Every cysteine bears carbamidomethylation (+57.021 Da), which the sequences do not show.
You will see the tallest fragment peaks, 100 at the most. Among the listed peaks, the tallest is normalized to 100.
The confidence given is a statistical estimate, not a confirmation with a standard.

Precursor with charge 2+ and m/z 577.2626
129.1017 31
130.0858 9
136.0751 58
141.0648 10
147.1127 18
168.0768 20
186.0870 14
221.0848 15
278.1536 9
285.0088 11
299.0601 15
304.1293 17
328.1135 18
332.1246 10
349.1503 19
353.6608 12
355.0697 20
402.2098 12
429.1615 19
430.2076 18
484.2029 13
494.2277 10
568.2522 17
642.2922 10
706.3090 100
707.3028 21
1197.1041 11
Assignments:
y1	147.1127
y2	278.1536
y4	494.2277
y6	706.3090
y6^2	353.6608
b2	186.0870
b3	349.1503
y1-H2O	129.1017
y1-NH3	130.0858
b2-H2O	168.0768
b3-NH3	332.1246
b4-H2O	430.2076
b6-H2O	642.2922
parent-H2O^2	568.2522
internal PDD	328.1135
internal PDDT	429.1615
imm Y	136.0751
First choice: QGYVPDDTMK
Match probability: 99%
Formula: C49H76N12O18S
Monoisotopic mass: 1152.5121 Da
Error: -1.3 ppm
Bond coverage: 6 of 9
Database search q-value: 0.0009
Measured neutral mass: 1152.511 Da
Order not fixed by the main ion series: Q1-G2, P5-D6, D7-T8

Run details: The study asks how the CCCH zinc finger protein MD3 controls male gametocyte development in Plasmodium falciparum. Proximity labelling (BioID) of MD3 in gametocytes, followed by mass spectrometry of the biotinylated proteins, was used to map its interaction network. The sample: organism: Plasmodium falciparum. The digestion used trypsin. The fragments were produced by HCD.